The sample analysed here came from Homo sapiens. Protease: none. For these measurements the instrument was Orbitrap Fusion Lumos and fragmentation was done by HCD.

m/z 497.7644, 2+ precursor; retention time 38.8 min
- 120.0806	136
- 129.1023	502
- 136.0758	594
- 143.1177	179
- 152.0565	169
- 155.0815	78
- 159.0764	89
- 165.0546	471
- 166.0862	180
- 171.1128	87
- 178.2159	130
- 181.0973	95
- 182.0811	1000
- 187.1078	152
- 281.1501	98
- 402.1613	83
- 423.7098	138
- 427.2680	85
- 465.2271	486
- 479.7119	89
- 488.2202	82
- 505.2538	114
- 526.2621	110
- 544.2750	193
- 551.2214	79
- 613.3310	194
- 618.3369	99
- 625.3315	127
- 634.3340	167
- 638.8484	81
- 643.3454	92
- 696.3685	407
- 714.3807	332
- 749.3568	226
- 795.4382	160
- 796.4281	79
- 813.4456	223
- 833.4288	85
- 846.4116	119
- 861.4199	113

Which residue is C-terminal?
Y, that is, tyrosine.

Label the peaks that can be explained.
182.0811 [y1] | 281.1501 [y2] | 171.1128 [b2] | 427.2680 [b4] | 613.3310 [b6] | 714.3807 [b7] | 813.4456 [b8] | 696.3685 [b7-H2O] | 795.4382 [b8-H2O] | 796.4281 [b8-NH3] | 143.1177 [a2] | 136.0758 [imm(Y)]

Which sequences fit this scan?
GLKQADTVY (confidence 99%)

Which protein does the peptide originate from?
Carbamoyl-phosphate synthase [ammonia], mitochondrial (CPS1, P31327), residues 475 to 483.

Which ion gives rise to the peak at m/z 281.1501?
The peak at m/z 281.1501 is assigned to y2, which represents the last 2 residues (VY), charge 1+.

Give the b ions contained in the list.
b2, b4, b6, b7 and b8.